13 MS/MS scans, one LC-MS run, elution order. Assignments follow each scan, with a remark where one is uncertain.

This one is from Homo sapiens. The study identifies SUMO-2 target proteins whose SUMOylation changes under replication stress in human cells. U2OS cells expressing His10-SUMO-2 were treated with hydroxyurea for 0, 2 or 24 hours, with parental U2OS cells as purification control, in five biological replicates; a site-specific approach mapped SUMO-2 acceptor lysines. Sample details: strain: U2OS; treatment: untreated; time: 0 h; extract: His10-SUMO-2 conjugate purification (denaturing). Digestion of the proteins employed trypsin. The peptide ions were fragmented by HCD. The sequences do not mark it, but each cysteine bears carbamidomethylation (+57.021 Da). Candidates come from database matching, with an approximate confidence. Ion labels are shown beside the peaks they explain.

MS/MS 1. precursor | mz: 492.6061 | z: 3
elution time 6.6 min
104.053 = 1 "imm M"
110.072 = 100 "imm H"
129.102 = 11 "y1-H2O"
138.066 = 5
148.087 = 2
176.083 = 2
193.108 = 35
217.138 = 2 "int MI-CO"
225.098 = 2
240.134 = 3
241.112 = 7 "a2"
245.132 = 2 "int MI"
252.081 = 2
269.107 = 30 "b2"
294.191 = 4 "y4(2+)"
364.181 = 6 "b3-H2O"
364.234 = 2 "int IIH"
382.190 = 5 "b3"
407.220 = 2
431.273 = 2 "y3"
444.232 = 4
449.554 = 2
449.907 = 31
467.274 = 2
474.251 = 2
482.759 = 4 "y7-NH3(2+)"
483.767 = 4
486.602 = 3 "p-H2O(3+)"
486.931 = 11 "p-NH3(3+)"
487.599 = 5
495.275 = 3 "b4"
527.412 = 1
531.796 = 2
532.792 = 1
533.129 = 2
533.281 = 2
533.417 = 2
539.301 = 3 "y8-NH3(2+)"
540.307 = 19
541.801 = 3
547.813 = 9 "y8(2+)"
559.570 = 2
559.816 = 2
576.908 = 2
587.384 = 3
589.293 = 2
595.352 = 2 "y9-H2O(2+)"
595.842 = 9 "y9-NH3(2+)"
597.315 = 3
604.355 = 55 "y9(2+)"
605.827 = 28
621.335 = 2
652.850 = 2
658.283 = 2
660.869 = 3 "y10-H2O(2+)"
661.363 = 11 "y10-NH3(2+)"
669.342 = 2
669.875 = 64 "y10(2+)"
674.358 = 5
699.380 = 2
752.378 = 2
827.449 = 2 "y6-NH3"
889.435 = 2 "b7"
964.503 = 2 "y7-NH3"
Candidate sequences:
* HMIIHQERRQK 0.99
Modifications: none
Calculated monoisotopic mass: 1474.7939 Da
Matched intensity: 65%
Protein's organism: Homo sapiens

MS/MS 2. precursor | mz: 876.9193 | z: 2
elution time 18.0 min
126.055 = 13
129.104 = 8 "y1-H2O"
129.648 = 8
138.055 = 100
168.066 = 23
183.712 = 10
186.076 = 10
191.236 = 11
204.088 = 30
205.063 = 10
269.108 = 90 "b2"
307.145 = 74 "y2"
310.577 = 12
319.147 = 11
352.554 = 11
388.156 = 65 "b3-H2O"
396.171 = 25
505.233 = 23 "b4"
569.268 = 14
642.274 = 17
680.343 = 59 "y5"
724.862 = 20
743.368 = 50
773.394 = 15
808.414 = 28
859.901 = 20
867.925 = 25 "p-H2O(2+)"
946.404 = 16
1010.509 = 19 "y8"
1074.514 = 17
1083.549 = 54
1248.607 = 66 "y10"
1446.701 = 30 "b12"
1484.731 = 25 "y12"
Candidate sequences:
* HMHVHTSDKPYICK 0.45
* HMHVHTSDKPYLCK 0.45

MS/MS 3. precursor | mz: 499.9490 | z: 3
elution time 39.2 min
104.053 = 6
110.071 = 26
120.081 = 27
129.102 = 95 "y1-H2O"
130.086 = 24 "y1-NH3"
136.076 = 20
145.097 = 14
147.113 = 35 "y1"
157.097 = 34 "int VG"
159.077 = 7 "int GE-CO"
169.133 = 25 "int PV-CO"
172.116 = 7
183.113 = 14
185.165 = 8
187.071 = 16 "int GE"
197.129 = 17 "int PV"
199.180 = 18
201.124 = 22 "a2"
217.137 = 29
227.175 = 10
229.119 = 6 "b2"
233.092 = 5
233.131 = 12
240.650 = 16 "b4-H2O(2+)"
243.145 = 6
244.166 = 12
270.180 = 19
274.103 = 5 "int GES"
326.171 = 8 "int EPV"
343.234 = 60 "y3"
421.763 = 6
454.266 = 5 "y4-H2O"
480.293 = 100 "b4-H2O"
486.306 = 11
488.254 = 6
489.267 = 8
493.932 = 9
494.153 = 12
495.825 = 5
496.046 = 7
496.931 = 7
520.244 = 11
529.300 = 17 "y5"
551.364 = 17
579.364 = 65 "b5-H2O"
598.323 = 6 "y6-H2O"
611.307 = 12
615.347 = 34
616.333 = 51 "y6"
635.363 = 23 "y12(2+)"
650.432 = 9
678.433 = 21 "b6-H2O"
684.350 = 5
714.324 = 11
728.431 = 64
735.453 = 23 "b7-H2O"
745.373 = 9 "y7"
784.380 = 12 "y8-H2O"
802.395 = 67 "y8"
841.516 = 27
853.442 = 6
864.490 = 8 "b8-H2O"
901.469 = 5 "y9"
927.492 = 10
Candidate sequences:
* EVLRVVGESGEPVK 0.99
Modifications: none
Calculated monoisotopic mass: 1496.8199 Da
Matched intensity: 61%
Protein's organism: Homo sapiens

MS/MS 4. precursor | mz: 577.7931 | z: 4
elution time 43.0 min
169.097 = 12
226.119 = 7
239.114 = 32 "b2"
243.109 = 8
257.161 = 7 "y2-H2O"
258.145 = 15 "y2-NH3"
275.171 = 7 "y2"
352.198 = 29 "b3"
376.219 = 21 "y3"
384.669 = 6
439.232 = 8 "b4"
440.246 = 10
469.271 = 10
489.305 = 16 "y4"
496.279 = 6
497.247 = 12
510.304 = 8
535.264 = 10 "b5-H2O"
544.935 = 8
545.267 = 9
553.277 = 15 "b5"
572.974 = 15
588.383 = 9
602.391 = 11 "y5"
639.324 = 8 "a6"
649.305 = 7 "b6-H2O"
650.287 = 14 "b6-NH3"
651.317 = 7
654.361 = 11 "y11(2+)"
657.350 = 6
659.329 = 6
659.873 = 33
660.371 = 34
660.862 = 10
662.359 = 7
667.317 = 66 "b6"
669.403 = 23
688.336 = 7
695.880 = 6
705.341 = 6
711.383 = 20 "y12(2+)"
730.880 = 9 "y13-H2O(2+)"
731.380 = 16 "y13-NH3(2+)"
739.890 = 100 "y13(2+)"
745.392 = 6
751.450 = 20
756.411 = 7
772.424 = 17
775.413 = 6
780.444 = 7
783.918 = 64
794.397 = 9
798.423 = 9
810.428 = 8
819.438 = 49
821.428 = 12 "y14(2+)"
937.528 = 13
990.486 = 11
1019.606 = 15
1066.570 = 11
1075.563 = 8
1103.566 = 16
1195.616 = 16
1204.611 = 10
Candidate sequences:
* THISNNYGNNFRNSSLLTQK 0.99
Modifications: none
Calculated monoisotopic mass: 2307.1356 Da
Matched intensity: 43%
Protein's organism: Homo sapiens

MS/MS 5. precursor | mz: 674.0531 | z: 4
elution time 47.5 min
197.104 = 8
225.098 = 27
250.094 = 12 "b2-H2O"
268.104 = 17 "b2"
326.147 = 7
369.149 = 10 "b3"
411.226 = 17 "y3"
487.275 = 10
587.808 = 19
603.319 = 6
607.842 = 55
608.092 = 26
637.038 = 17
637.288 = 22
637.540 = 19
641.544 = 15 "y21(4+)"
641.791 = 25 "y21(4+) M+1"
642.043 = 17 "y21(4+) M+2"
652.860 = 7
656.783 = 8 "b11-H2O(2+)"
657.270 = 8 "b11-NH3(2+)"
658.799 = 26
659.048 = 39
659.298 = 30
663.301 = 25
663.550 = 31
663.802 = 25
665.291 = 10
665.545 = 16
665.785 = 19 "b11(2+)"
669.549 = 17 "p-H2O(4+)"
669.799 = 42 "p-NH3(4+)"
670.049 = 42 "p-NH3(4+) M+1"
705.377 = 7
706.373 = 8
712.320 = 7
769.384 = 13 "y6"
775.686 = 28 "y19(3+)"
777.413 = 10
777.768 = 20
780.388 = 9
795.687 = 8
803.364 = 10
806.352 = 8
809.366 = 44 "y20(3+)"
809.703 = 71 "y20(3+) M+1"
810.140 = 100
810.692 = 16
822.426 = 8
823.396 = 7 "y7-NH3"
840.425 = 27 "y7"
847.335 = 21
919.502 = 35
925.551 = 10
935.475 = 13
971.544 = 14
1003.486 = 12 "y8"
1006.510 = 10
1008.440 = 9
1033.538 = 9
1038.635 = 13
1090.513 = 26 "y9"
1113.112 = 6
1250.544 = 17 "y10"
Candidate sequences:
* (carb)-SHTGERPFQCSLCSYASRDTYK 0.90
Modifications: carbamylation on the N-terminus
Calculated monoisotopic mass: 2692.1758 Da
Matched intensity: 39%
Protein's organism: Homo sapiens

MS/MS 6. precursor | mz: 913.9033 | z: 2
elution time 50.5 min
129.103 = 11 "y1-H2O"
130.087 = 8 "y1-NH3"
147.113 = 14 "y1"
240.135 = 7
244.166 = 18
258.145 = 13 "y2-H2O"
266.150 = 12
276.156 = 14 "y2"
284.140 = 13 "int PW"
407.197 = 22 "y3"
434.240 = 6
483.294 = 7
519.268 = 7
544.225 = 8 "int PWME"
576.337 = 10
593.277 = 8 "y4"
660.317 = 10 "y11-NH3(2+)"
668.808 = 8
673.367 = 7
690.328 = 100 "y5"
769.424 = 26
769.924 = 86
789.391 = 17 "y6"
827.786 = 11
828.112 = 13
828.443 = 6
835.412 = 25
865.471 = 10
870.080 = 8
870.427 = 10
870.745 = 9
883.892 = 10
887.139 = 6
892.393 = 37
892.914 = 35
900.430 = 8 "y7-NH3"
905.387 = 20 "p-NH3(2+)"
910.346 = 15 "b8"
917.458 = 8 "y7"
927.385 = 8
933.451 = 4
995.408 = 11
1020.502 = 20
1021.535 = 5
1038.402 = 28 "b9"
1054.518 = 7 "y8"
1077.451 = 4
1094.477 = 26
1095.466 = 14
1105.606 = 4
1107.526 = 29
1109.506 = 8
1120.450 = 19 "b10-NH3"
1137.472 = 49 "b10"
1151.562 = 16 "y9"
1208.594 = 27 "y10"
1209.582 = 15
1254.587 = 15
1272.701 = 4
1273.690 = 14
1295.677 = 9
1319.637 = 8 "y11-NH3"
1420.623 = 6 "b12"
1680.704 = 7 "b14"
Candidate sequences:
* (carb)-GTCEQGPHQVPWMEK 0.99
Modifications: carbamylation on the N-terminus
Calculated monoisotopic mass: 1825.7876 Da
Matched intensity: 45%
Protein's organism: Homo sapiens

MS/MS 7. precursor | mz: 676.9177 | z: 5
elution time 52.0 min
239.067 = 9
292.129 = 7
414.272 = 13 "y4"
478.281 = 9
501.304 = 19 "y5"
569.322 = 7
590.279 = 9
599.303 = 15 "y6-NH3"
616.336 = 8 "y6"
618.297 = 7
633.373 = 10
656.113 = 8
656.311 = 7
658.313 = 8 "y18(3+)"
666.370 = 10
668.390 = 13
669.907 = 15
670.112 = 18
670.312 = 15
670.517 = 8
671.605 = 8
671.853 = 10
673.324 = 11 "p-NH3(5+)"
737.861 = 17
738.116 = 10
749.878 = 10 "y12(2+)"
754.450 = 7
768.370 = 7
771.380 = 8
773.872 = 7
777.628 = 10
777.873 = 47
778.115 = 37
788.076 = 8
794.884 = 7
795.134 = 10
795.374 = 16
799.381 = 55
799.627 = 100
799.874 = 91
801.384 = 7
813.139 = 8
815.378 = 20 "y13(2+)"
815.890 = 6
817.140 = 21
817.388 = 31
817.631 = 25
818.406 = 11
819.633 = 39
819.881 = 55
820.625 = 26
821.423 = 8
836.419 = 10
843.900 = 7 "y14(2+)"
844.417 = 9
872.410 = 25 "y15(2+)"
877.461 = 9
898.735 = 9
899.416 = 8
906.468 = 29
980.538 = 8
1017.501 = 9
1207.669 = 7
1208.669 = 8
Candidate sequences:
* NASCGTRSAGRTTSAGTGGMWRFYTEDSPGLK at M+1 0.85
Modifications: only the fixed ones
Calculated monoisotopic mass: 3378.5470 Da
Matched intensity: 13%
Protein's organism: Homo sapiens

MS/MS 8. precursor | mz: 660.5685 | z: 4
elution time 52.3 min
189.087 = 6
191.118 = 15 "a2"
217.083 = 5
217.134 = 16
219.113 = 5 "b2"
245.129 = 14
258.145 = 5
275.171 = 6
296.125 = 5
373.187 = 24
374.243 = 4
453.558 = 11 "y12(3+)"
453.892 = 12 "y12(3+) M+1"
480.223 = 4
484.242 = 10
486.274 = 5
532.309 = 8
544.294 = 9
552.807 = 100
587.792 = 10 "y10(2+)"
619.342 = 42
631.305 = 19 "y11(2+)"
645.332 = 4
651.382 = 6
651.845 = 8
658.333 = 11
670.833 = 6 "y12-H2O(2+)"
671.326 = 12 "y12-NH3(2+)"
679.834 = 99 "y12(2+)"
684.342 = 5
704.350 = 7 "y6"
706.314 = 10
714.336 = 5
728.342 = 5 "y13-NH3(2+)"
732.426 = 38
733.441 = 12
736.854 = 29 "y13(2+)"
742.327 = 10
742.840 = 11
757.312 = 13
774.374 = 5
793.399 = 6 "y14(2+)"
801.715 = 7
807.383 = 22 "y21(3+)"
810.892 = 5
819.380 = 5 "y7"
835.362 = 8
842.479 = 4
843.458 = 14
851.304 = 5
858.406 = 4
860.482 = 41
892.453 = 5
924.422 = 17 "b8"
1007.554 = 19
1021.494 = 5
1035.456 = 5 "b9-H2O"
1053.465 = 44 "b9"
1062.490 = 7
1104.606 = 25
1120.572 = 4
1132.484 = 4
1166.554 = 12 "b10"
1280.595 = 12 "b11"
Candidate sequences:
* AFTGREFDELNPSAQRDACLNAR at M+1 0.90
Modifications: only the fixed ones
Calculated monoisotopic mass: 2637.2354 Da
Matched intensity: 39%
Protein's organism: Homo sapiens

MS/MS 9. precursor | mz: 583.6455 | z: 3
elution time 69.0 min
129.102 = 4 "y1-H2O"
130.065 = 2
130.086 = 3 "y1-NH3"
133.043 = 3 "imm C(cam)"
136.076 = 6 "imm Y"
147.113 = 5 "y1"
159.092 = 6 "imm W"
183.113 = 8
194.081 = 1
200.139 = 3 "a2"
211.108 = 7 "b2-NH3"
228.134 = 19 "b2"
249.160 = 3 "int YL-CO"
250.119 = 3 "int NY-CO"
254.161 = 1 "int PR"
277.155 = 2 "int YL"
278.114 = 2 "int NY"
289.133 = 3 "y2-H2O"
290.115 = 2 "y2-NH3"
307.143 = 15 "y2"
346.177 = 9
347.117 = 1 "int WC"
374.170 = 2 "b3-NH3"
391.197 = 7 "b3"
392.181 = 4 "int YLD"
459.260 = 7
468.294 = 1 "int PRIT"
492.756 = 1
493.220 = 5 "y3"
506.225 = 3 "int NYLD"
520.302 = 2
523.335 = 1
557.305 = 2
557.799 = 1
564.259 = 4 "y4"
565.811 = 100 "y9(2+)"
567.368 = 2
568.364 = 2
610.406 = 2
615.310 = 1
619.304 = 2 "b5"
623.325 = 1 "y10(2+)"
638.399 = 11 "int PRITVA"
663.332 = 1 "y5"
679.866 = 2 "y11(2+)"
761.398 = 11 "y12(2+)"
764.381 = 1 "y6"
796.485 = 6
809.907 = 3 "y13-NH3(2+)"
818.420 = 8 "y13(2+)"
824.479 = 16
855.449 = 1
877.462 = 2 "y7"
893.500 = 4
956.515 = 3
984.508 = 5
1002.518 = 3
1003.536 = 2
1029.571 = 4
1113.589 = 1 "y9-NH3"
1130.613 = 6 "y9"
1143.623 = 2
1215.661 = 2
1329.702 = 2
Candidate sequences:
* LNYLDPRITVAWCK 0.98
Modifications: only the fixed ones
Calculated monoisotopic mass: 1747.9080 Da
Matched intensity: 74%
Protein's organism: Homo sapiens

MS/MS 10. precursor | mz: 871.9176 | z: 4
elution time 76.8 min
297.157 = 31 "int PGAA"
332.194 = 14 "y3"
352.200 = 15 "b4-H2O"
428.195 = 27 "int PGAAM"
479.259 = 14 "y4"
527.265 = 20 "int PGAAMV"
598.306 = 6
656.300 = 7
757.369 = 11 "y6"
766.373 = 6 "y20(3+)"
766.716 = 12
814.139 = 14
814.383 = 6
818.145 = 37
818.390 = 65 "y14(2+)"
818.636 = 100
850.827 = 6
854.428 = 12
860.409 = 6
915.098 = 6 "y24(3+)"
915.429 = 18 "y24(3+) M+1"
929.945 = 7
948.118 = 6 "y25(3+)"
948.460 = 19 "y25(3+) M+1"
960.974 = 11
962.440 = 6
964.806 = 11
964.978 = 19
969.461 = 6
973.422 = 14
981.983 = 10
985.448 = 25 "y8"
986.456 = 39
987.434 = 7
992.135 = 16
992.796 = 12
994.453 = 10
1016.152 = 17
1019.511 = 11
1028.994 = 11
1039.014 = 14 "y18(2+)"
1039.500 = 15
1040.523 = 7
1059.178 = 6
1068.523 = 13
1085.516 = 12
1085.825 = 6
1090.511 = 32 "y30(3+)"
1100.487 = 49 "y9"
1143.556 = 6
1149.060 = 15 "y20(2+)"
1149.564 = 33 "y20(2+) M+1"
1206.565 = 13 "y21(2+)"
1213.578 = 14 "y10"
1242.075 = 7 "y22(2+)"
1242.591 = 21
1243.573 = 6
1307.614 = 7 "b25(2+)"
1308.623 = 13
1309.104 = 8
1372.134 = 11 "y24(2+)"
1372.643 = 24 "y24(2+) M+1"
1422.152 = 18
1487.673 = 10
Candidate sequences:
* SKPGAAMVEMADGYAVDRAITHLN(deam)NNFMFGQK 0.40
* SKPGAAMVEMADGYAVDRAITHLNNN(deam)FMFGQK 0.30
* SKPGAAMVEMADGYAVDRAITHLNN(deam)NFMFGQK 0.20
Protein's organism: Homo sapiens

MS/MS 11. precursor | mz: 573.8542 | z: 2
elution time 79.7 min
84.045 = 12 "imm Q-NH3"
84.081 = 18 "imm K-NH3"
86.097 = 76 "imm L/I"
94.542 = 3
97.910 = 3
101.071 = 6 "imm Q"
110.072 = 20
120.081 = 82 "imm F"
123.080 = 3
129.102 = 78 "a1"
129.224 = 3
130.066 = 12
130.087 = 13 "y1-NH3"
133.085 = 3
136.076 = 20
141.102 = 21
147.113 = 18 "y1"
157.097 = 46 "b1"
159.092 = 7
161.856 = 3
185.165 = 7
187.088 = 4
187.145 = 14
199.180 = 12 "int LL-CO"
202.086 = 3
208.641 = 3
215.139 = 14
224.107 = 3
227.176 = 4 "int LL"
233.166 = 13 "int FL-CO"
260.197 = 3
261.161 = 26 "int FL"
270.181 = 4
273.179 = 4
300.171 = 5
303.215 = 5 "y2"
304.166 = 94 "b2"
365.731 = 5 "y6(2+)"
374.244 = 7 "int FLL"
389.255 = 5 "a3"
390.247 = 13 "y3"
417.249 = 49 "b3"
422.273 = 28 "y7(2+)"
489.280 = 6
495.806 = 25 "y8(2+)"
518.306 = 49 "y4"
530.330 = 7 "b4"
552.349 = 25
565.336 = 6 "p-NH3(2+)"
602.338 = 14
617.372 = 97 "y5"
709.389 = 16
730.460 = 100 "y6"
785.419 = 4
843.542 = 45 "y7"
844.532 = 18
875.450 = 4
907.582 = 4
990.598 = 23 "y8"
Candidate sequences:
* (carb)-IFLLVQSRK 0.99
Modifications: carbamylation on the N-terminus
Calculated monoisotopic mass: 1145.6921 Da
Matched intensity: 79%
Protein's organism: Homo sapiens

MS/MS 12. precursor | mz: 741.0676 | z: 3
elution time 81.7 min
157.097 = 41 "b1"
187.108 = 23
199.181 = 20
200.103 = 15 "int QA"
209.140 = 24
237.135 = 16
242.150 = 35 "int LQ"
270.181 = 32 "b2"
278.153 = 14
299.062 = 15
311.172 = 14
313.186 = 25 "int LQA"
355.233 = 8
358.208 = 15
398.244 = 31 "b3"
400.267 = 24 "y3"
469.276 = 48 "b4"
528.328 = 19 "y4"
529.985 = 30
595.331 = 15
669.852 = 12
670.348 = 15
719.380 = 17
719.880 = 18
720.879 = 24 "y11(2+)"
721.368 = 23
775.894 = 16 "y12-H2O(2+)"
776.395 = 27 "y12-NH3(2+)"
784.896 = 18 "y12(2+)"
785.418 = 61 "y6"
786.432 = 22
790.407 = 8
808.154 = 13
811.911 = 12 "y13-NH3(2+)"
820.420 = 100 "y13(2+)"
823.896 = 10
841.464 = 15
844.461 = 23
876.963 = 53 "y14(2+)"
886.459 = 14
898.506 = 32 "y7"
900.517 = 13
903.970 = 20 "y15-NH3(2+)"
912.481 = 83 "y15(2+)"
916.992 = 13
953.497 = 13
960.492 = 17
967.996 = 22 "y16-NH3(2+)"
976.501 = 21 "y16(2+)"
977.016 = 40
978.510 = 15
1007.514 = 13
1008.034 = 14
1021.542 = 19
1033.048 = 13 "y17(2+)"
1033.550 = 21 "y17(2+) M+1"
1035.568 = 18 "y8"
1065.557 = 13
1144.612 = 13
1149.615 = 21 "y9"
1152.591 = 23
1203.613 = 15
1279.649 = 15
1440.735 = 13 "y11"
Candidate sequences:
* (carb)-LLQALAQYQNHLQEQPRK 0.99
Modifications: carbamylation on the N-terminus
Calculated monoisotopic mass: 2220.1763 Da
Matched intensity: 58%
Protein's organism: Homo sapiens

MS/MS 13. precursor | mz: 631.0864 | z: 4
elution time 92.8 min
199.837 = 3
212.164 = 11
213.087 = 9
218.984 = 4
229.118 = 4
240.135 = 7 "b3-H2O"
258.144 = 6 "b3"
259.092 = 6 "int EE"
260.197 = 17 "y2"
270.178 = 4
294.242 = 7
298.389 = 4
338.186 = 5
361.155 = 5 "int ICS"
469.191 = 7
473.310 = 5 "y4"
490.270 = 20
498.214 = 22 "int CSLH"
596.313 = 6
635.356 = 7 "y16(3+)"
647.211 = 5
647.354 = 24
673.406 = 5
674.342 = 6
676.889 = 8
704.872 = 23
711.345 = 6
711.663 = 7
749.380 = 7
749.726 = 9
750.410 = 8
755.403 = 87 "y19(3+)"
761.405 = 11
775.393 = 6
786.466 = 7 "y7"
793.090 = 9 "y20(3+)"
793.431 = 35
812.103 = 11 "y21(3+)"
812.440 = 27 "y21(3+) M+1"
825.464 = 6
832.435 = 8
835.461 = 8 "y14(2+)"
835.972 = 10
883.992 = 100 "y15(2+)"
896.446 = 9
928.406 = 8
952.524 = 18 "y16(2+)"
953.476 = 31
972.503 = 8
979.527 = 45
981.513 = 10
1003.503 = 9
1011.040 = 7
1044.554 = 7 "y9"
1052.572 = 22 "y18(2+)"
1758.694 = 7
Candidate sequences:
* SGICSLHPLLRGWEEALENVIK 0.99
Modifications: only the fixed ones
Calculated monoisotopic mass: 2520.3159 Da
Matched intensity: 48%
Protein's organism: Homo sapiens